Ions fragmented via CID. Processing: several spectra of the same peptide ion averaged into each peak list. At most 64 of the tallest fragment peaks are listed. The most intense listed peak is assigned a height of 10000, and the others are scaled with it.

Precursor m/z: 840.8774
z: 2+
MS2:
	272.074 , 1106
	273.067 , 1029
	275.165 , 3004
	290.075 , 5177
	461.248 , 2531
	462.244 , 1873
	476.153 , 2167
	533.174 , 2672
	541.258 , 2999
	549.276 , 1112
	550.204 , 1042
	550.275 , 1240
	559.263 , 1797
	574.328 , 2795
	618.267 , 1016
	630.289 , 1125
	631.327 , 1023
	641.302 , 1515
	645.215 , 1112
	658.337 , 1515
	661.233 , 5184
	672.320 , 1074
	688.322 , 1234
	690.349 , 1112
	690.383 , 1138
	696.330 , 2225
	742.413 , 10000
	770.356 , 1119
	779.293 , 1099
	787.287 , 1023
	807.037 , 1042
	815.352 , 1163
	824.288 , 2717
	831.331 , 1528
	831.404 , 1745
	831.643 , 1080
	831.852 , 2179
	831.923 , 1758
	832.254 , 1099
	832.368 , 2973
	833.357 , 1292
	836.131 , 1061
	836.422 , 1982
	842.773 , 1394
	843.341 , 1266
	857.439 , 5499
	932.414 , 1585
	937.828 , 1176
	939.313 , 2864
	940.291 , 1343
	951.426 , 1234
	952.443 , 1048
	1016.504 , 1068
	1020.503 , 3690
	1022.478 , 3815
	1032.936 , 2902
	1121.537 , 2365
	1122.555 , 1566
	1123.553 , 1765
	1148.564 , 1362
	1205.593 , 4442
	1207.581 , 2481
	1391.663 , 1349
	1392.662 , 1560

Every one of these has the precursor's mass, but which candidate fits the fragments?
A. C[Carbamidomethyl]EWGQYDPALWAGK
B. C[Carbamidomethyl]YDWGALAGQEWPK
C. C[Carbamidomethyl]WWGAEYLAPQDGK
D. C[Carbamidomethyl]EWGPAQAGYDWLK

Choose A, C[Carbamidomethyl]EWGQYDPALWAGK.

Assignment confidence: 0.99
Fragment ions:
272.074 → b2-H2O
275.165 → y3
290.075 → b2
461.248 → y4
476.153 → b3
533.174 → b4
574.328 → y5
661.233 → b5
696.330 → y12++
742.413 → y7
824.288 → b6
831.852 → parent-H2O++
832.368 → parent-NH3++
857.439 → y8
939.313 → b7
1020.503 → y9
1148.564 → y10
1205.593 → y11
1391.663 → y12
1392.662 → y12 iso1